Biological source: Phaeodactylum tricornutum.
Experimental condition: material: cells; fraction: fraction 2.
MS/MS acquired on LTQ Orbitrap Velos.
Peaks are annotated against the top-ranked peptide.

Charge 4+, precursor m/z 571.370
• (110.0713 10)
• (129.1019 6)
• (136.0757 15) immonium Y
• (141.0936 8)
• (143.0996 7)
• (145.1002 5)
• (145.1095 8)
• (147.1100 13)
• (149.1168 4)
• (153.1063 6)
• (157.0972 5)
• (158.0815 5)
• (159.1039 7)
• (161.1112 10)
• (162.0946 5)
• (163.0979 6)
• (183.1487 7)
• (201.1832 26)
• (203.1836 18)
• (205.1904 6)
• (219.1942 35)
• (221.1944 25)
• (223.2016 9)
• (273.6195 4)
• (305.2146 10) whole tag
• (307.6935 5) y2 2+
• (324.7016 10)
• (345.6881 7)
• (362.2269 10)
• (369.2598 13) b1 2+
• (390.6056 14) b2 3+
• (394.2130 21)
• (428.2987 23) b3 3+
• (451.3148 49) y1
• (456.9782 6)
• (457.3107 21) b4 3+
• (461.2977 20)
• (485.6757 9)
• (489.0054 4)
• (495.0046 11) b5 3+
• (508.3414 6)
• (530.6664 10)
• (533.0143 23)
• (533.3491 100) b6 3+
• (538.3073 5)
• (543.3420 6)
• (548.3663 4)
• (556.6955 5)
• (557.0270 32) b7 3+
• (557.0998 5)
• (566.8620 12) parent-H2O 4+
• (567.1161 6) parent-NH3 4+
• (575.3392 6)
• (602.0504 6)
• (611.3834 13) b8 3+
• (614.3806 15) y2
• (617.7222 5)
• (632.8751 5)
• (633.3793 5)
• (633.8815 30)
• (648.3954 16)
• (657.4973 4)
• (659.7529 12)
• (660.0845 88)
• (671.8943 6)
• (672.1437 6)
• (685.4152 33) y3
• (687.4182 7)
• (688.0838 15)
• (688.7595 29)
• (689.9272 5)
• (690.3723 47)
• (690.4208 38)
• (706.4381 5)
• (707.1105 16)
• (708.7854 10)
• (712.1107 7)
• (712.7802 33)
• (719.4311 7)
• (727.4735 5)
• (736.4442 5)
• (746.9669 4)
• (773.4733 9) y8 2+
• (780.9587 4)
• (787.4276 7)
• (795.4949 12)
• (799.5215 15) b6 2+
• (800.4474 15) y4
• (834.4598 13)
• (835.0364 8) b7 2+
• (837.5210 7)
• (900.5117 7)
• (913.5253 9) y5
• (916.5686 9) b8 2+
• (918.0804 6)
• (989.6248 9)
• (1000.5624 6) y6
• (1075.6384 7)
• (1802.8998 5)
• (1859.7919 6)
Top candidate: (+304.21)-K(+304.21)K(+304.21)LSIDAYK(+304.21), secure
PTMs: an iTRAQ 8-plex tag on the N-terminus, an iTRAQ 8-plex tag on K1, an iTRAQ 8-plex tag on K2 and an iTRAQ 8-plex tag on K9 | Chemical formula: C77[13C]28H180N24[15N]4O26 | Calculated monoisotopic mass: 2281.4444 Da | Observed mass: 2281.451 Da | Residues whose order the peaks leave open: none